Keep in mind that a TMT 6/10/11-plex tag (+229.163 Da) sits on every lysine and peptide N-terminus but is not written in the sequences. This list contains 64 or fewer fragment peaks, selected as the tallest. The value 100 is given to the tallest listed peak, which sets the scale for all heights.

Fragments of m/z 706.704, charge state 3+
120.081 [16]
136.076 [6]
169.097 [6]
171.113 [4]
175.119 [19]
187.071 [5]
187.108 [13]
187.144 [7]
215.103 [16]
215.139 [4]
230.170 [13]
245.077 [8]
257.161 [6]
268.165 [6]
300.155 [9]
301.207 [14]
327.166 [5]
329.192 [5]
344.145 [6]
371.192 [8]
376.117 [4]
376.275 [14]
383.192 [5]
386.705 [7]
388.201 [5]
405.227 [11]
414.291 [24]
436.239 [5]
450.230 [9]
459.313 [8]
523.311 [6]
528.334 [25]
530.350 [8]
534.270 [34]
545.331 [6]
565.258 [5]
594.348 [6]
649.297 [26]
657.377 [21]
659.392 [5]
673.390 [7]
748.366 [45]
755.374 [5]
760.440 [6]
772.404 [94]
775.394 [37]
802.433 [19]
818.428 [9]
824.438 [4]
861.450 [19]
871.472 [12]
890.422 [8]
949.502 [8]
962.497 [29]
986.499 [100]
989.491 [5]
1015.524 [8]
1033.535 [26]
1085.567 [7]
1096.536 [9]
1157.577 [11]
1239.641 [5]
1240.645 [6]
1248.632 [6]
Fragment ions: 171.113 [internal-VA], 175.119 [y1], 187.108 [internal-DV-CO], 187.144 [internal-TL-CO], 215.103 [internal-DV], 215.139 [internal-TL], 230.170 [tag ion], 245.077 [internal-ED], 257.161 [y2-NH3], 301.207 [b1], 344.145 [internal-EDV], 376.117 [internal-DEM], 388.201 [y3-NH3], 405.227 [y3], 414.291 [b2], 528.334 [b3], 534.270 [y4], 649.297 [y5], 657.377 [b4], 748.366 [y6], 755.374 [b5-NH3], 772.404 [b5], 861.450 [y7], 871.472 [b6], 962.497 [y8], 986.499 [b7], 1015.524 [y9-H2O], 1033.535 [y9], 1085.567 [b8], 1239.641 [b10-H2O], 1240.645 [b10-H2O iso1]
Likeliest peptide: ALNEDVDVATLVDEMVR
Estimated confidence: 99%
Molecular formula: C87[13C]4H153N22[15N]O32S | Calculated mass: 2117.0877 Da | Explained intensity: 69% | Cleavages seen: 15 of 16 | Measured neutral mass: 2117.090 Da | Residues whose order the peaks leave open: M15-V16

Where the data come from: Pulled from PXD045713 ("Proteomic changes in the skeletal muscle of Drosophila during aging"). organism=Drosophila melanogaster. Recorded for this sample: run type: fraction series; strain: w1118; material: thorax (skeletal muscle), male; mixed conditions: age 1 week and 8 weeks; fraction: 11. Enzyme: trypsin. The instrument in this experiment was Orbitrap Fusion; ions were fragmented by HCD.